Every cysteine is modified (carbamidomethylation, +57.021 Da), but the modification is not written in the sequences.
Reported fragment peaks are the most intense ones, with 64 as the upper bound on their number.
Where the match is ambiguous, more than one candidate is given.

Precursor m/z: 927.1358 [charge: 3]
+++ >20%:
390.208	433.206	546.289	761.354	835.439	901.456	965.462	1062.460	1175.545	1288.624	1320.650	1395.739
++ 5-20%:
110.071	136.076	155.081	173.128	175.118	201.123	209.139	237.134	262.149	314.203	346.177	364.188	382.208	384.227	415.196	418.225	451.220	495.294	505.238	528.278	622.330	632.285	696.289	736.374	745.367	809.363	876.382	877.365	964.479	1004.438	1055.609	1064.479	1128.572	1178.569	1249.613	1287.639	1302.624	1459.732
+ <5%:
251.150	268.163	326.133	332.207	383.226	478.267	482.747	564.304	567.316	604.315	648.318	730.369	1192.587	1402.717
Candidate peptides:
  HLGNTVNVEVDAAPGLNLGVIM[+15.9949]NEMR, 0.60
  HLGNTVNVEVDAAPGLNLGVIMNEM[+15.9949]R, 0.40
Localization is not certain.
Measured neutral mass: 2778.386 Da
Fragment assignments (top candidate):
110.07 → imm H
175.12 → y1
251.15 → b2
268.16 → internal PGL
382.21 → internal PGLN
418.23 → b8++
482.75 → b9++
495.29 → internal PGLNL
604.32 → b6-H2O
622.33 → b6
632.29 → y5-CH4SO
696.29 → y5
730.37 → y13++
736.37 → b7
745.37 → y6-CH4SO
809.36 → y6
835.44 → b8
901.46 → y8-CH4SO
964.48 → b9
965.46 → y8
1175.55 → y10-NH3
1178.57 → b11
1192.59 → y10
1249.61 → b12
1287.64 → y11-H2O
1288.62 → y11-NH3
1302.62 → b13-H2O
1320.65 → b13
1395.74 → y13-CH4SO
1459.73 → y13

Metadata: Conditions of this sample: material: cells. Proteolysis was carried out with trypsin. Recorded on Orbitrap Fusion Lumos.